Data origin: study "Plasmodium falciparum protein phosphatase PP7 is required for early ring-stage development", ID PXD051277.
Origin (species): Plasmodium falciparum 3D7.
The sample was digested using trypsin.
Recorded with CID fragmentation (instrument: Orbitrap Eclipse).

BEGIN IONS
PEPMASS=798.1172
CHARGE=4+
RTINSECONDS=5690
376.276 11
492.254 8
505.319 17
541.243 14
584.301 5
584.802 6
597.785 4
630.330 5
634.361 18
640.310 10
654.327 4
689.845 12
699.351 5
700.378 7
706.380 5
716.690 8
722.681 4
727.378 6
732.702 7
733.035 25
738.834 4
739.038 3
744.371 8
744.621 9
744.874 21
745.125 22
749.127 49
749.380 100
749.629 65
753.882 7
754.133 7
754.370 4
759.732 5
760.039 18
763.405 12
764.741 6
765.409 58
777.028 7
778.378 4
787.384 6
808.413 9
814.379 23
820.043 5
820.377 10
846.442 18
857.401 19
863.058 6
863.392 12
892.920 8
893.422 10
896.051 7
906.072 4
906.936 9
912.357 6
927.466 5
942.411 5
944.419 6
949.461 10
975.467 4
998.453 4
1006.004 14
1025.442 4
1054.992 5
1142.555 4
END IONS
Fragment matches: 376.276 -> y1, 505.319 -> y2, 634.361 -> y3, 763.405 -> y4, 944.419 -> y5, 541.243 -> y6++, 597.785 -> y7++, 654.327 -> y8++, 857.401 -> y11++, 906.936 -> y12++, 975.467 -> y13++, 760.039 -> y16+++, 630.330 -> b4, 912.357 -> b6, 1025.442 -> b7, 738.834 -> b11++, 998.453 -> b15++, 1054.992 -> b16++, 846.442 -> y5-H3PO4, 492.254 -> y6-H3PO4++, 808.413 -> y11-H3PO4++, 699.351 -> b5-H3PO4, 814.379 -> b6-H3PO4, 927.466 -> b7-H3PO4, 1142.555 -> b9-H3PO4, 640.310 -> b10-H3PO4++, 689.845 -> b11-H3PO4++, 892.920 -> b14-H3PO4++, 949.461 -> b15-H3PO4++, 1006.004 -> b16-H3PO4++, 893.422 -> b14-H3PO4++ M+1
Best candidate: [TMT6plex]-GEVDS[Phospho]DINTHVYNEIIHT[Phospho]EEEK[TMT6plex]
Estimated probability: 0.99
PTMs: a TMT 6/10/11-plex tag on the N-terminus, phosphorylation on S5, phosphorylation on T18 and a TMT 6/10/11-plex tag on K22
Elemental formula: C125[13C]8H209N31[15N]2O53P2
Bonds covered: 14 of 21
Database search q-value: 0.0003
Taxon: Plasmodium falciparum
Observed mass: 3188.440 Da